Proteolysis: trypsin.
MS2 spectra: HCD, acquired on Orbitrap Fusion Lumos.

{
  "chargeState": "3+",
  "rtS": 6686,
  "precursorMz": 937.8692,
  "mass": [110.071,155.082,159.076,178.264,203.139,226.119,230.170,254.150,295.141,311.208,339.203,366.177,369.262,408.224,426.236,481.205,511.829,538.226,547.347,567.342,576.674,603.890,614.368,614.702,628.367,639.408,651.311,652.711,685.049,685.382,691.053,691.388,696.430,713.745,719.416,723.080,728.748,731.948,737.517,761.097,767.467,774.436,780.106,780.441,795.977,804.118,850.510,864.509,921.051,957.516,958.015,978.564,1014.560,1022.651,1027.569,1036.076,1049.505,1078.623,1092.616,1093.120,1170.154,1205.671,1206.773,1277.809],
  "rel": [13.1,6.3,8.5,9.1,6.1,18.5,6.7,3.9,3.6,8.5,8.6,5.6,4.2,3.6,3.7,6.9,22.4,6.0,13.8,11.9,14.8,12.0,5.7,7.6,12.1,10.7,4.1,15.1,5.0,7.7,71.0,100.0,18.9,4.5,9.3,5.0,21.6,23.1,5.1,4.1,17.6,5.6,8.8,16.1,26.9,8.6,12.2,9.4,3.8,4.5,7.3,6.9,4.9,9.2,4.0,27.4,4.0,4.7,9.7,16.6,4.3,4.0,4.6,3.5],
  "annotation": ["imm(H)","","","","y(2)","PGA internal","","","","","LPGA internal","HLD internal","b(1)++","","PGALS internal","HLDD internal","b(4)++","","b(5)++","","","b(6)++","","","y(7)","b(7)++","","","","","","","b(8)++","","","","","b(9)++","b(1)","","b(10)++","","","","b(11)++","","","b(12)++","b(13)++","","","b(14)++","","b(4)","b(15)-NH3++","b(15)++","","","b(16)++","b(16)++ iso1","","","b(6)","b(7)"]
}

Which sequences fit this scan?
(+304.21)-K(+304.21)VADALANAAGHLDDLPGALSAL (high, 99%)

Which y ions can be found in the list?
y2 and y7.